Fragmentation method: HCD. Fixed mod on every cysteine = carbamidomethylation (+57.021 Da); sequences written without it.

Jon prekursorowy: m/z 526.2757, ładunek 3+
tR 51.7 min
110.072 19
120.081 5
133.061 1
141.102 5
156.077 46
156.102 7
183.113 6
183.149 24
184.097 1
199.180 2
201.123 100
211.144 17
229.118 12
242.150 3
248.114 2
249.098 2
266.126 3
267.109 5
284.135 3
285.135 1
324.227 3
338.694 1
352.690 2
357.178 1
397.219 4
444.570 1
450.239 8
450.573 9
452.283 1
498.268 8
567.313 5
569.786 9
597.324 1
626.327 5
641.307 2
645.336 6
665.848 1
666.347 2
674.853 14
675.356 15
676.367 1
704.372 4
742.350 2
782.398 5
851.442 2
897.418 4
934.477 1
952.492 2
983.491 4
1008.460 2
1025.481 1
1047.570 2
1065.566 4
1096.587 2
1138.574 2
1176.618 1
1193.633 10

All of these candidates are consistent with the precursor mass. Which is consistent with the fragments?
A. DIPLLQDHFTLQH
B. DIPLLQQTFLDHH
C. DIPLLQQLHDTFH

Candidate A: DIPLLQDHFTLQH. Number of matched b and y ions: 13 for A, 8 for B and 8 for C.

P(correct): 99%
Explained peaks: y1 at 156.077 | y2 at 284.135 | y3 at 397.219 | y4 at 498.268 | y5 at 645.336 | y6 at 782.398 | y7 at 897.418 | y8 at 1025.481 | y9 at 1138.574 | y9++ at 569.786 | y10++ at 626.327 | y11++ at 674.853 | y11+++ at 450.239 | b2 at 229.118 | y2-H2O at 266.126 | y2-NH3 at 267.109 | y8-NH3 at 1008.460 | y11-H2O++ at 665.848 | y11-NH3++ at 666.347 | a2 at 201.123 | int. IP-CO at 183.149 | int. IP at 211.144 | int. LQ at 242.150 | int. HF at 285.135 | int. IPL at 324.227 | int. LQD at 357.178 | int. PLLQD at 567.313 | int. PLLQDH at 704.372 | Imm-H at 110.072 | Imm-F at 120.081 | y11+++ isotope at 450.573 | y11++ isotope at 675.356